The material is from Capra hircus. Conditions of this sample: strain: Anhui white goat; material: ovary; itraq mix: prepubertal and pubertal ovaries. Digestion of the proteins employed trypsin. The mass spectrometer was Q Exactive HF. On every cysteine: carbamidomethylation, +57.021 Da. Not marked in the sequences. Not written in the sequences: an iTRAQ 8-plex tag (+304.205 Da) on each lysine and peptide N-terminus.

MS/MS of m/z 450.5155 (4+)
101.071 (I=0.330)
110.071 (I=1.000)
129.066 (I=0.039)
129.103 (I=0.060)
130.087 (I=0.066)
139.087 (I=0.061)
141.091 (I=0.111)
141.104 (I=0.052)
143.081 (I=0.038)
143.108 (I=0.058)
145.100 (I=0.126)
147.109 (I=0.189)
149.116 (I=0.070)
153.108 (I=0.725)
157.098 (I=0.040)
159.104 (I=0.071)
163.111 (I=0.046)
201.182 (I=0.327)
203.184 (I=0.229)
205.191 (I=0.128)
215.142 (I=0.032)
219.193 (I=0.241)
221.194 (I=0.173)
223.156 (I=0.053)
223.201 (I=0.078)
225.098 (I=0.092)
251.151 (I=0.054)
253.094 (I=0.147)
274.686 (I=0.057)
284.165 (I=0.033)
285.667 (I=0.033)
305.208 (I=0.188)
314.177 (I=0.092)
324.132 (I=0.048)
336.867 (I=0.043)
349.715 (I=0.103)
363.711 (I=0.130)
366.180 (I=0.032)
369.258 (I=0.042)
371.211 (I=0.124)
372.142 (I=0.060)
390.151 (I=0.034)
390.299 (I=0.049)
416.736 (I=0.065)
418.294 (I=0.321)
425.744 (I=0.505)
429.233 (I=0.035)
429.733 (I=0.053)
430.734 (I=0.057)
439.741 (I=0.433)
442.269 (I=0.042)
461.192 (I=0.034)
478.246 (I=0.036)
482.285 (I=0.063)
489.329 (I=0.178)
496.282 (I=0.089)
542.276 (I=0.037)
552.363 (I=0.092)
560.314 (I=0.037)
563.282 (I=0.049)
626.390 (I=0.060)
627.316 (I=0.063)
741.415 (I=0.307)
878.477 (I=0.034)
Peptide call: LAHDHLQQTK
Match confidence: 0.99
Molecular formula: C65[13C]14H131N23[15N]2O22 | Theoretical neutral mass: 1798.0311 Da | Matched intensity: 38% | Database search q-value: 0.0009 | Measured neutral mass: 1798.033 Da
Assigned peaks: 552.363 -> y2, 418.294 -> b1, 489.329 -> b2, 626.390 -> b3, 741.415 -> b4, 371.211 -> b4 2+, 878.477 -> b5, 439.741 -> b5 2+, 496.282 -> b6 2+, 560.314 -> b7 2+, 430.734 -> b5-H2O 2+, 390.299 -> a1, 390.151 -> HDH internal, 101.071 -> imm(Q), 110.071 -> imm(H)